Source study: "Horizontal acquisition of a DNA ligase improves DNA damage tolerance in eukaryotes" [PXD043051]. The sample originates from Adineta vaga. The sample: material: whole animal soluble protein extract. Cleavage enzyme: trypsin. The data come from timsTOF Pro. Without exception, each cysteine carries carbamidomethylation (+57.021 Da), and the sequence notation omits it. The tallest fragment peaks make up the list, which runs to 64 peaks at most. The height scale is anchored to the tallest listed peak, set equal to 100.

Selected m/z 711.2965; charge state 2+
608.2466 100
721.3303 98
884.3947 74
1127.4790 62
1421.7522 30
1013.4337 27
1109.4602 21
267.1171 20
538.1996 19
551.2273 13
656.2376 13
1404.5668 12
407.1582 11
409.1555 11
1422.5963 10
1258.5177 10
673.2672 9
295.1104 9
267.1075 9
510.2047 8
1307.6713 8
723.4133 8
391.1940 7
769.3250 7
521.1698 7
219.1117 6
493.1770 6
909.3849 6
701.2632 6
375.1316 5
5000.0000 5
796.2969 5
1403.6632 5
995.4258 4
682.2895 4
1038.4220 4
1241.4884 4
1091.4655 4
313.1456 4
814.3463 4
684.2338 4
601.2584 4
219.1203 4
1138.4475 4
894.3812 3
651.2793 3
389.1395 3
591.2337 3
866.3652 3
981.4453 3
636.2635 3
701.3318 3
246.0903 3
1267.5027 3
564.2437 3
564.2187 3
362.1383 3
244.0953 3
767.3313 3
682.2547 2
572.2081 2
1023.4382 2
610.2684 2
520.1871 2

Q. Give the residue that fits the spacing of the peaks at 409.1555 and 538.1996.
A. A difference of 129.0441 is observed; it matches glutamate (E), residue mass 129.0426.

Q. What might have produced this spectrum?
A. YMNEYLGCTDR
Confidence: almost certain

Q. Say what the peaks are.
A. 391.19 y_3 | 551.23 y_4 | 608.25 y_5 | 721.33 y_6 | 884.39 y_7 | 1013.43 y_8 | 1127.48 y_9 | 564.24 y_9^2 | 1258.52 y_10 | 295.11 b_2 | 409.16 b_3 | 538.20 b_4 | 701.26 b_5 | 814.35 b_6 | 995.43 y_8-H2O | 1109.46 y_9-H2O | 1241.49 y_10-NH3 | 520.19 b_4-H2O | 521.17 b_4-NH3 | 684.23 b_5-NH3 | 267.12 a_2 | 510.20 a_4 | 673.27 a_5 | 244.10 internal NE | 246.09 internal MN | 375.13 internal MNE | 407.16 internal NEY

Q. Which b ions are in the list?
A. b2, b3, b4, b5 and b6.

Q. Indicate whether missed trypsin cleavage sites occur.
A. No site was missed.